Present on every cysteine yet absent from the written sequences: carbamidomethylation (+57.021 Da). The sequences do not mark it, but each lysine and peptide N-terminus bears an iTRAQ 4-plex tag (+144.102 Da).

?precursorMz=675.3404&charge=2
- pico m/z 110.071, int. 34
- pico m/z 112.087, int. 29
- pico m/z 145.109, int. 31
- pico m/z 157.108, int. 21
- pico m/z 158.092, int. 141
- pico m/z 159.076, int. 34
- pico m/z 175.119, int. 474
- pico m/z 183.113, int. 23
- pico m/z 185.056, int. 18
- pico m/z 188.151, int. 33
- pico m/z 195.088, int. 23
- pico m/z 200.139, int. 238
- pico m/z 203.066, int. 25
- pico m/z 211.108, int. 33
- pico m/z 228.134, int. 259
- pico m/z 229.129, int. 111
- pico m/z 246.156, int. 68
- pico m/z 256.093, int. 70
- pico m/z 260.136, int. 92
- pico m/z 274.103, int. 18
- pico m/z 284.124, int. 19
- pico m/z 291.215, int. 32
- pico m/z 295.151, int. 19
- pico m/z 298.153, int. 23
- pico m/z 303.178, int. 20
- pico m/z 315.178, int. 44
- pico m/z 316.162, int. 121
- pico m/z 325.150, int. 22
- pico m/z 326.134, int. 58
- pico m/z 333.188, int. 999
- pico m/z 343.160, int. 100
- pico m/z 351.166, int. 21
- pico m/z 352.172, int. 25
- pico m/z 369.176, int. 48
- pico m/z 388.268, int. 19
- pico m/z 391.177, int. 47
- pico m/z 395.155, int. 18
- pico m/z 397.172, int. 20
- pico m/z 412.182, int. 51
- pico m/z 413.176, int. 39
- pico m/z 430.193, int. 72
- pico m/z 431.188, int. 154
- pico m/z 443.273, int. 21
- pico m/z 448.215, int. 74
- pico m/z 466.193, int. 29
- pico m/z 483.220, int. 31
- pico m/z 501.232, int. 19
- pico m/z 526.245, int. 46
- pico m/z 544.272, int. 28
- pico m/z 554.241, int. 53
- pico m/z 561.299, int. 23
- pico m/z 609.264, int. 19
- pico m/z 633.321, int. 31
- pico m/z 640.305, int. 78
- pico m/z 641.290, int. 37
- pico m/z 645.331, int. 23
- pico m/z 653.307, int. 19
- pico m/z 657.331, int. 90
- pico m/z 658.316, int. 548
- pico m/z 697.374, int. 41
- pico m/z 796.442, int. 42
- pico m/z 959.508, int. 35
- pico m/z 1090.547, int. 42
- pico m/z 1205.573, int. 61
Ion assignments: y1+ 175.119, y6+ 697.374, y7+ 796.442, y8+ 959.508, y9+ 1090.547, b1+ 260.136, b2+ 391.177, b3+ 554.241, b4+ 653.307, y1-H2O+ 157.108, y1-NH3+ 158.092, y2-NH3+ 295.151, y3-NH3+ 352.172, a3+ 526.245, Imm-H 110.071, Imm-R-NH3 112.087, intact tag 145.109
Interpretation: DMYVNTIGHR - near certain, 99%
Modifications: only the fixed ones; Chemical formula: C55[13C]3H92N17[15N]O17S; Theoretical neutral mass: 1348.6680 Da; Precursor mass error: -1.3 ppm; Share of listed intensity explained: 23%; Cleavages seen: 5 of 9; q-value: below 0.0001

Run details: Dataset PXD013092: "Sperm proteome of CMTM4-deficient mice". The analysed material came from Mus musculus. Sample conditions: material: sperm; itraq mix: Cmtm4 knockout and wild type. The protease here was trypsin. Instrument = Q Exactive.